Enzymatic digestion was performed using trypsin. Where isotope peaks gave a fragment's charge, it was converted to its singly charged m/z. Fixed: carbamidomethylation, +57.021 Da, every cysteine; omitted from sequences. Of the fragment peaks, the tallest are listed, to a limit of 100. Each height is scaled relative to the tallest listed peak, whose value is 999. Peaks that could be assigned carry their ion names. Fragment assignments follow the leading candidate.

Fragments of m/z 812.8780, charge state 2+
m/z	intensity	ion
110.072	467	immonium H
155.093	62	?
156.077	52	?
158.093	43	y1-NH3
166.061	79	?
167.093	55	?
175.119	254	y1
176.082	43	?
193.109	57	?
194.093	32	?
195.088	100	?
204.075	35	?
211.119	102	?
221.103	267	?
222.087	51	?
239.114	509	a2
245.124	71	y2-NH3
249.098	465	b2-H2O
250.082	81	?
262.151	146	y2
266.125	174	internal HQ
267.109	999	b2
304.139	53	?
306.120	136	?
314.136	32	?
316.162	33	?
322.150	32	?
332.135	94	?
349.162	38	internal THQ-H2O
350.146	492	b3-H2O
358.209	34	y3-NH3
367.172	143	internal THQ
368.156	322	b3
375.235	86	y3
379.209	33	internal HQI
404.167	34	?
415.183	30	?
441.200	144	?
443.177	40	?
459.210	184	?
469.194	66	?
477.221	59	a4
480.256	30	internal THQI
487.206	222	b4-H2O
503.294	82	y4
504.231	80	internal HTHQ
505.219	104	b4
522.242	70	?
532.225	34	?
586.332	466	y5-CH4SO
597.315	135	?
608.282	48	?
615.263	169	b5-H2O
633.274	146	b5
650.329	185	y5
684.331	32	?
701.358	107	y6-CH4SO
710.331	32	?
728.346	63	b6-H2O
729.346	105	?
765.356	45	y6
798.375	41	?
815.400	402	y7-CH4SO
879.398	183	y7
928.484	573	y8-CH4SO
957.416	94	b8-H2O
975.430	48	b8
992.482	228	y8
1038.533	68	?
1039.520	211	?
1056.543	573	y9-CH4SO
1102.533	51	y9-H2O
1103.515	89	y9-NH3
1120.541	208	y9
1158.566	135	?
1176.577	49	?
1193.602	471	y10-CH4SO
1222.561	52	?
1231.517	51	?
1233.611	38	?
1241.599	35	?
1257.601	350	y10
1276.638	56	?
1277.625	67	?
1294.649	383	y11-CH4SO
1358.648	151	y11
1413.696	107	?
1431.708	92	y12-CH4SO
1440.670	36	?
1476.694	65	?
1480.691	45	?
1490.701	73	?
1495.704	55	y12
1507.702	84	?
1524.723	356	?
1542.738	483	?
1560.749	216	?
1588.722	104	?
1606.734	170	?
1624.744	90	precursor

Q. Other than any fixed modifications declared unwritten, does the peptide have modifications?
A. Yes. Mods: oxidation on M9.

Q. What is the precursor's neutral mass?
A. In daltons, 1623.741, from (m/z − 1.00728) × 2.

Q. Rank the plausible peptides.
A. EHTHQINDM[+15.9949]QLSR [almost certain, 99%]

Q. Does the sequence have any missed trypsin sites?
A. No.

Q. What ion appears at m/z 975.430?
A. The signal at m/z 975.430 corresponds to b8, namely the first 8 residues (EHTHQIND), charge 1+.

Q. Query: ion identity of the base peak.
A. m/z 267.109 is identified as b2, representing the first 2 residues (EH), charge 1+.